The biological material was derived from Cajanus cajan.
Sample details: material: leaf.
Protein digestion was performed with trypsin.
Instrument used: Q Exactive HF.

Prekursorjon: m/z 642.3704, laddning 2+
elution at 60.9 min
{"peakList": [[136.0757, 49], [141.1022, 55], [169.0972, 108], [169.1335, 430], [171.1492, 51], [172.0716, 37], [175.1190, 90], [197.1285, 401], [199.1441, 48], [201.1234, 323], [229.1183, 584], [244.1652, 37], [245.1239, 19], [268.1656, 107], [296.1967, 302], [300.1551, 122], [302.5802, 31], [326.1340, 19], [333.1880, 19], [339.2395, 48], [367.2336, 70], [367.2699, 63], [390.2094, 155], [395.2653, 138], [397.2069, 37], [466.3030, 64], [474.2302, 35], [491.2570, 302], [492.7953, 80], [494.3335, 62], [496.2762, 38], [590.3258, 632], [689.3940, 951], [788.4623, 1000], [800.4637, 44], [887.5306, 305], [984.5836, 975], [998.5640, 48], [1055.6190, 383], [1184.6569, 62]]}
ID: VEAPVVVVTGASR
Assignment confidence: 99%
Other candidates: nothing close
PTMs: none
Molecular formula: C56H98N16O18
Matched intensity: 95%
Bonds covered: 11 of 12
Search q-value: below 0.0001
Organism: Cajanus cajan
Order not fixed by the main ion series: A11-S12
Peak labels:
ion	m/z
internal AP-CO	141.1022
internal AP	169.0972
internal PV-CO	169.1335
internal VV-CO	171.1492
y1	175.1190
internal PV	197.1285
internal VV	199.1441
a2	201.1234
b2	229.1183
y2-NH3	245.1239
internal APV	268.1656
internal PVV	296.1967
b3	300.1551
y3	333.1880
internal APVV	367.2336
y4	390.2094
internal PVVV	395.2653
b4	397.2069
y5-NH3	474.2302
y5	491.2570
y10(2+)	492.7953
internal PVVVV	494.3335
b5	496.2762
y6	590.3258
y7	689.3940
y8	788.4623
y9	887.5306
y10	984.5836
y11	1055.6190
y12	1184.6569